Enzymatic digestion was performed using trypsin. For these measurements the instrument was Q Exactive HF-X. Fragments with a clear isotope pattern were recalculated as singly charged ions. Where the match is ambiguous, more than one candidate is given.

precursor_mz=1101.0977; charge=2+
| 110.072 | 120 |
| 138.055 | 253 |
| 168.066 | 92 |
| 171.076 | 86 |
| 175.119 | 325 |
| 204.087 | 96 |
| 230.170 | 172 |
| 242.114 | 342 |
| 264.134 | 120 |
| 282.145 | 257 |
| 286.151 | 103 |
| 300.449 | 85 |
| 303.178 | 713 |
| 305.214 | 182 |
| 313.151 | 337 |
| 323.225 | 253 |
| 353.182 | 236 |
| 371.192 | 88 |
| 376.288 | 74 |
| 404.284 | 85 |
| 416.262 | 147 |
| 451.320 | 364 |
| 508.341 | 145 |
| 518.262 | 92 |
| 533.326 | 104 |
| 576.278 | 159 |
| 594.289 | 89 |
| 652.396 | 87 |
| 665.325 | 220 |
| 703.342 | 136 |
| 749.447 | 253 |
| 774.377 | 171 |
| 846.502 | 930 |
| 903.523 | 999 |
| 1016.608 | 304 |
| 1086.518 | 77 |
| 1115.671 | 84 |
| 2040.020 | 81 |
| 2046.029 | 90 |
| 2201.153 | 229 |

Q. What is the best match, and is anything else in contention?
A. (+42.01)-AGAAPTTAFGQAVIGPPGSGK(+304.21), 0.99

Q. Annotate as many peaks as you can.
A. 171.076 b2 | 242.114 b3 | 305.214 cleaved tag | 313.151 b4 | 371.192 int(APTT) | 451.320 y1 | 508.341 y2 | 518.262 int(PTTAF) | 594.289 b7-H2O | 652.396 y4 | 665.325 b8-H2O | 749.447 y5 | 846.502 y6 | 903.523 y7 | 1016.608 y8 | 1086.518 b12 | 1115.671 y9

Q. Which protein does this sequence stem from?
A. GPN-loop GTPase 2 (GPN2, Q9H9Y4), residues 2 to 22.

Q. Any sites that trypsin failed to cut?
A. There are none.

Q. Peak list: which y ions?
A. y1, y2, y4, y5, y6, y7, y8 and y9.

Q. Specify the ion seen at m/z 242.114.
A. That peak, m/z 242.114, is b3: the first 3 residues (AGA), charge 1+.